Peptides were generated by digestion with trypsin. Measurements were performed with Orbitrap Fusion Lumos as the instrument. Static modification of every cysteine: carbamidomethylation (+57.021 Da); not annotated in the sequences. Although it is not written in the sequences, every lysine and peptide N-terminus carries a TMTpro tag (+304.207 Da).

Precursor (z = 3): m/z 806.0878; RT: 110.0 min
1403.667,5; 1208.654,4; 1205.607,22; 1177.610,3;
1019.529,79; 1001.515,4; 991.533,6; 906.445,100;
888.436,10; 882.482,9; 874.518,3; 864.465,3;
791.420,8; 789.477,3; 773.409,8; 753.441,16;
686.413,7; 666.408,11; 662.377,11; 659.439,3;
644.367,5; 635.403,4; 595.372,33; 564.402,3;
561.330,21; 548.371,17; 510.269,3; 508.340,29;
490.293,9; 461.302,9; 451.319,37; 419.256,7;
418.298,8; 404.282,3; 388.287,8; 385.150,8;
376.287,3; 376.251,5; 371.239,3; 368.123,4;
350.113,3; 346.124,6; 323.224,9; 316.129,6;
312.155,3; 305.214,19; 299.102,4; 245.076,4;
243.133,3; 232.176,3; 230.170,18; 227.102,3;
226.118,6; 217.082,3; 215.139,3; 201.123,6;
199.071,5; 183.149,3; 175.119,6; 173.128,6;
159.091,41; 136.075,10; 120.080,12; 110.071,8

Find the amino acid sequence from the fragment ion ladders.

Neutral precursor mass: 2415.242 Da, from m/z 806.0878 at charge 3+.

y ladder from the C-terminus, baseline water + proton = 19.018:
y1 451.319: +432.301 = K(+304.21)
y2 508.340: +57.021 = G
y3 595.372: +87.032 = S
y4 666.408: +71.036 = A
y5 753.441: +87.033 = S
y6 882.482: +129.041 = E
Mass difference, last y ion to MH+: 1533.77 = a gap of unknown composition

The b-ion series, read from the N-terminus, with a start of 1.007 (one proton):
b1 419.256: +418.249 = N with the terminal +304.21
b2 490.293: +71.037 = A
b3 561.330: +71.037 = A
b4 662.377: +101.047 = T
b5 791.420: +129.043 = E
b6 906.445: +115.025 = D
b7 1019.529: +113.084 = L/I
b8 1205.607: +186.078 = W

Between the cleavages of b 1205.607 and y 882.482, by the precursor mass: 329.17 = a gap of unknown composition

These singly charged ions give only part of the sequence: NAATEDLW<gap 329.17>ESASGK. Each L may be isoleucine.

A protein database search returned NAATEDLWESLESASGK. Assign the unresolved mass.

Gap 329.17 -> ESL (329.159)
Calculated mass 2415.241 Da; observed 2415.242 Da.

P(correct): 0.99
Peaks accounted for: 159.091 = immonium W | 173.128 = internal SL-CO | 199.071 = internal ES-H2O | 201.123 = internal SL | 215.139 = internal LE-CO | 217.082 = internal ES | 243.133 = internal LE | 245.076 = internal ED | 305.214 = cleaved tag | 316.129 = internal WE | 346.124 = internal TED | 419.256 = b1 | 451.319 = y1 | 490.293 = b2 | 508.340 = y2 | 561.330 = b3 | 595.372 = y3 | 644.367 = b4-H2O | 662.377 = b4 | 666.408 = y4 | 753.441 = y5 | 773.409 = b5-H2O | 791.420 = b5 | 864.465 = y6-H2O | 882.482 = y6 | 888.436 = b6-H2O | 906.445 = b6 | 991.533 = a7 | 1001.515 = b7-H2O | 1019.529 = b7 | 1177.610 = a8 | 1205.607 = b8 | 1403.667 = b10-H2O